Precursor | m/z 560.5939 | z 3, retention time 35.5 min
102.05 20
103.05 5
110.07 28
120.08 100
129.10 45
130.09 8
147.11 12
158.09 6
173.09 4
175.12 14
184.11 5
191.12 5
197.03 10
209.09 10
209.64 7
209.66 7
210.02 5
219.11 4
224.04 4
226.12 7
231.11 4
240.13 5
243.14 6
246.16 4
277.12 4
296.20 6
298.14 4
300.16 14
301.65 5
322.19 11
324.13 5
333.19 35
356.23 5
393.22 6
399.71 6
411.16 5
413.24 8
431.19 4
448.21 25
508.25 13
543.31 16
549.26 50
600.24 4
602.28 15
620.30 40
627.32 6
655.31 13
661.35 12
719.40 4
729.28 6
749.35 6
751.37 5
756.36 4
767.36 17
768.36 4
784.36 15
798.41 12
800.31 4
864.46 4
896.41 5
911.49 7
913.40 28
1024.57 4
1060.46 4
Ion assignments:
  175.12 y(1) +R
  246.16 y(2) +A
  333.19 y(3) +S
  448.21 y(4) +D
  549.26 y(5) +T
  620.30 y(6) +A
  767.36 y(7) +F
  896.41 y(8) +E
  322.19 b(3) +IAH
  393.22 b(4) +A
  508.25 b(5) +D
  784.36 b(7) +FE
  913.40 b(8) +E
  1060.46 b(9) +F
  158.09 y(1)-NH3
  431.19 y(4)-NH3
  602.28 y(6)-H2O
  301.65 y(6)-H2O 2+
  749.35 y(7)-H2O
  756.36 a(7)
  173.09 int AT
  191.12 int FA-CO
  219.11 int FA
  277.12 int FE
  324.13 int HAD
  102.05 Imm-E
  110.07 Imm-H
  120.08 Imm-F
Top candidate: IAHADFEEFATDSAR (almost certain, 99%)
PTMs: none | Calculated monoisotopic mass: 1678.7587 Da | Mass error: +0.7 ppm | Bond coverage: 11 of 14 | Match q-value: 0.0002 | Observed mass: 1678.760 Da | Residues the ladder does not order: I1-H3, F6-E7
Further peaks fit a co-eluting peptide: NKLDALLIHSGELQK (3+, m/z 560.32): y(1) 147.11, b(2) 243.14, b(3) 356.23, y(6) 661.35, y(7) 798.41, y(8) 911.49, y(9) 1024.57

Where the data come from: Digestion protease: trypsin. Instrument | Q Exactive HF.